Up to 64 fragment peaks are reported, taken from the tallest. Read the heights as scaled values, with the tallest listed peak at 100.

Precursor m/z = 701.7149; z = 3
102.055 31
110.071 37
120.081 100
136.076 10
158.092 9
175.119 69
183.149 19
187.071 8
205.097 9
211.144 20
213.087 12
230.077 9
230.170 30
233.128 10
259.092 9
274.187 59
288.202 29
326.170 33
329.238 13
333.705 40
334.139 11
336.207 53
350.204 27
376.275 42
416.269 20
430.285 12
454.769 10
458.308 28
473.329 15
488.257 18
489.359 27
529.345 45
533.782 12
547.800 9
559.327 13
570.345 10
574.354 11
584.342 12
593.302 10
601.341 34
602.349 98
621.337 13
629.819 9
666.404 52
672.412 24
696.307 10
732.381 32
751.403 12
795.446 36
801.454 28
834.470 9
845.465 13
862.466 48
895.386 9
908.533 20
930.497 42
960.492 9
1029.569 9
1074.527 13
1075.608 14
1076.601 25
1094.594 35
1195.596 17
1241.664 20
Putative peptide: (tmt)-VSWPYFGELEHAAVLR
Estimated confidence: secure, 99%
Modifications: a TMT 6/10/11-plex tag on the N-terminus; Theoretical neutral mass: 2102.1152 Da; Mass error: +3.6 ppm; Bond coverage: 12 of 15; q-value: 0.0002; Measured neutral mass: 2102.123 Da; Residues whose order the peaks leave open: P4-Y5, G7-E8, A13-V14
What each peak is:
175.12 y1
288.20 y2
458.31 y4
529.35 y5
666.40 y6
333.71 y6(2+)
795.45 y7
908.53 y8
454.77 y8(2+)
1094.59 y10
547.80 y10(2+)
1241.66 y11
621.34 y11(2+)
329.24 b1
416.27 b2
602.35 b3
862.47 b5
1195.60 b8
158.09 y1-NH3
584.34 b3-H2O
574.35 a3
834.47 a5
187.07 internal GE
205.10 internal FG
334.14 internal FGE
102.06 imm E
110.07 imm H
120.08 imm F
136.08 imm Y
230.17 tag ion

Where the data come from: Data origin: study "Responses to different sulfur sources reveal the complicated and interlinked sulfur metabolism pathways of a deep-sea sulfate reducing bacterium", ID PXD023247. Sampled organism(s): Oceanidesulfovibrio marinus. Recorded for this sample: run type: fraction series; strain: CS1; material: cells. Protein digestion was performed with trypsin. The spectra come from Q Exactive Plus, and fragmentation was by HCD.